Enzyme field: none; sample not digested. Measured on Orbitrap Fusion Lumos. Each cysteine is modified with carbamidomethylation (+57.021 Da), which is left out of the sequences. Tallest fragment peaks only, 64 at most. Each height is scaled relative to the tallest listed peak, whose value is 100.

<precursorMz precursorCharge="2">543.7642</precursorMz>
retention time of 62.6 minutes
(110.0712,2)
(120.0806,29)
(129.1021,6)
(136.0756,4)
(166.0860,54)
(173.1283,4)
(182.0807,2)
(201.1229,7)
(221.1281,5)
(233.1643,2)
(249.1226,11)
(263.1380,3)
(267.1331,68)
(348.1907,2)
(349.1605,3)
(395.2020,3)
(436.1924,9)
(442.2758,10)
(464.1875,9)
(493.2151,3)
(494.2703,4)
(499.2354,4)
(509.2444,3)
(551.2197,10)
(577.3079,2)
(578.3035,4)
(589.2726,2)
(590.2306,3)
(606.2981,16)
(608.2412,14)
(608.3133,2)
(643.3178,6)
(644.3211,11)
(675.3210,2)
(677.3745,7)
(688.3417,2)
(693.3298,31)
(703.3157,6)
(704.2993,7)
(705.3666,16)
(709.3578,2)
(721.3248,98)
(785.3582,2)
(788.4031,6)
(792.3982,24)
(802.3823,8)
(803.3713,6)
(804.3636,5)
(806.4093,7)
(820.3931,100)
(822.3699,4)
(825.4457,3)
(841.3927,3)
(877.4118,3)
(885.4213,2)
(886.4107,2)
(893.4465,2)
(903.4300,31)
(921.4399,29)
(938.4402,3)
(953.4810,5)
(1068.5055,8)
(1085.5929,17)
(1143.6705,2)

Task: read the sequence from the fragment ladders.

From precursor m/z 543.7642 and charge 2+, the neutral mass comes to 1085.514 Da.

b ladder from the N-terminus, baseline proton = 1.007:
b ion 464.1875: +463.1802 = residues not identified by this step
b ion 551.2197: +87.0322 = S
b ion 608.2412: +57.0215 = G
b ion 721.3248: +113.0836 = L/I
b ion 820.3931: +99.0683 = V
b ion 921.4399: +101.0468 = T
From the end of the b ladder to the whole peptide (MH+, less water): 147.07 = F

That gives [463.1802 Da]SGLVTF; these steps do not settle the rest. L stands for leucine or isoleucine, which have the same mass.

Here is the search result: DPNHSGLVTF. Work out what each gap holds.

- DPNH: calculated 463.182, observed 463.1802
Whole peptide: calculated 1085.514 Da, measured 1085.514.

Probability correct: 99%
Annotation:
H immonium	110.0712
F immonium	120.0806
y1	166.0860
int(VT-CO)	173.1283
int(VT)	201.1229
y2-H2O	249.1226
y2	267.1331
y3-H2O	348.1907
int(PNH)	349.1605
int(HSGL)	395.2020
a4	436.1924
b4	464.1875
int(PNHSG)	493.2151
b5	551.2197
b6-H2O	590.2306
int(PNHSGL)	606.2981
b6	608.2412
a7	693.3298
b7-H2O	703.3157
b7-NH3	704.2993
b7	721.3248
a8	792.3982
b8-H2O	802.3823
b8-NH3	803.3713
b8	820.3931
a9	893.4465
b9-H2O	903.4300
b9	921.4399
y9-H2O	953.4810